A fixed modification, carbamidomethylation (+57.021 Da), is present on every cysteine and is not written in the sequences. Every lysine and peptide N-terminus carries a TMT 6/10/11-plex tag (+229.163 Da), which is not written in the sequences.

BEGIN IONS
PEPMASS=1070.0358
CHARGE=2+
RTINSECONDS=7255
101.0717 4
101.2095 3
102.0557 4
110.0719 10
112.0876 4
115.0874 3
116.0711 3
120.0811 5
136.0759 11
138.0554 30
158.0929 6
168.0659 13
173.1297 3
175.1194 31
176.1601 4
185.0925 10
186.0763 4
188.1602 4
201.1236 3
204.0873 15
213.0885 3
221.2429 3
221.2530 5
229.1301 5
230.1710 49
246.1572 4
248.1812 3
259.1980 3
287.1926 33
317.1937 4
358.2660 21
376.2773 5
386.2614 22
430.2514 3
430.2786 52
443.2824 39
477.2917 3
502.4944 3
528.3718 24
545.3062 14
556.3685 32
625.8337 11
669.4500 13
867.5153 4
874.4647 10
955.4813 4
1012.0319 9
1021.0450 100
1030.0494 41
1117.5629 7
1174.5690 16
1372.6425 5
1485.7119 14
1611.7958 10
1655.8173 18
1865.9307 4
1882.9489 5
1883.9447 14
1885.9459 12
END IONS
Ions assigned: y1 175.1194, y2 246.1572, y3 317.1937, y4 430.2786, y5 545.3062, y8 874.4647, y11 1174.5690, b1 287.1926, b2 386.2614, b3 443.2824, b4 556.3685, b5 669.4500, y1-NH3 158.0929, y2-NH3 229.1301, y13-H3PO4 1372.6425, y14-H3PO4 1485.7119, y16-H3PO4 1655.8173, b7-H3PO4 867.5153, a1 259.1980, a2 358.2660, a4 528.3718, precursor-H3PO4++ 1021.0450, TV-CO internal 173.1297, TV internal 201.1236, imm E 102.0557, imm R-NH3 112.0876, whole tag 230.1710
Peptide candidates:
* GVGIIS[Phospho]EGNETVEDIAAR	99%
PTMs: phosphorylation on S6; Molecular formula: C84[13C]4H149N23[15N]O35P; Backbone bonds with an ion: 12 of 17; Observed mass: 2138.057 Da; Residues the ladder does not order: S6-E7, G8-E10, T11-E13

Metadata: The sample was sourced from Mus musculus. Conditions of this sample: method: TMT labelled, phosphopeptide enrichment, LC-MS/MS. Digested with trypsin. The technique used to fragment the peptides was HCD.